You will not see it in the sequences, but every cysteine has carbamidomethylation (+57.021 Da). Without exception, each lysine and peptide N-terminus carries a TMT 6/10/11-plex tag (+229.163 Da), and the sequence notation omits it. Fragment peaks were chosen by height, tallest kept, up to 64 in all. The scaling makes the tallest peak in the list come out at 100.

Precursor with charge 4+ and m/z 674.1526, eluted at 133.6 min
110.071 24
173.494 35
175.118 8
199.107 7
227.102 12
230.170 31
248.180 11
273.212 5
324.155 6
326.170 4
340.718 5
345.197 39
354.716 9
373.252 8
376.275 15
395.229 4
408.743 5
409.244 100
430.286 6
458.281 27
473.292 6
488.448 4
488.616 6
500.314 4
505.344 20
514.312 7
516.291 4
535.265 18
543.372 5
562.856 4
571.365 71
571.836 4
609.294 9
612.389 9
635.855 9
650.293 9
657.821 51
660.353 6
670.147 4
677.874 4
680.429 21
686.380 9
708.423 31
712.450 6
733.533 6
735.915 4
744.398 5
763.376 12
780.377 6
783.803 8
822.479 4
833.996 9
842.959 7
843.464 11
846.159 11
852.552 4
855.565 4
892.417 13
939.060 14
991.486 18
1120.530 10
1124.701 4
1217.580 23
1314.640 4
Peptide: N(+0.98)KDPLNETVVDLYKK (prob. 99%)
Formula: C111[13C]16H209N23[15N]4O35
Error: -0.4 ppm
Matched intensity: 37%
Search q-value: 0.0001
Measured neutral mass: 2692.581 Da
Peaks accounted for:
376.275	y1 +K
733.533	y2 +K
505.344	y4^2 +LY
1124.701	y5 +D
562.856	y5^2
612.389	y6^2 +V
712.450	y8^2 +TV
833.996	y10^2 +NE
939.060	y12^2 +PL
783.803	y14^3 +KD
345.197	b1 +N(+0.98)
409.244	b3^2 +KD
514.312	b5^2 +PL
635.855	b7^2 +NE
686.380	b8^2 +T
735.915	b9^2 +V
842.959	b11^2 +VD
326.170	internal DPL
230.170	whole tag
843.464	b11^2+i

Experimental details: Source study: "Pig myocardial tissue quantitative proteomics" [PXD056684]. Origin (species): Sus scrofa domesticus. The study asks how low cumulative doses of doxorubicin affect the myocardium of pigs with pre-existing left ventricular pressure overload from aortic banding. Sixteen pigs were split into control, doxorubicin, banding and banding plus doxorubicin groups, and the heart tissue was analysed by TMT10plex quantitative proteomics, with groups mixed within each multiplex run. Experimental condition: strain: Large White; material: myocardial tissue. Digestion protease: trypsin. MS2 spectra: HCD, acquired on Orbitrap Fusion.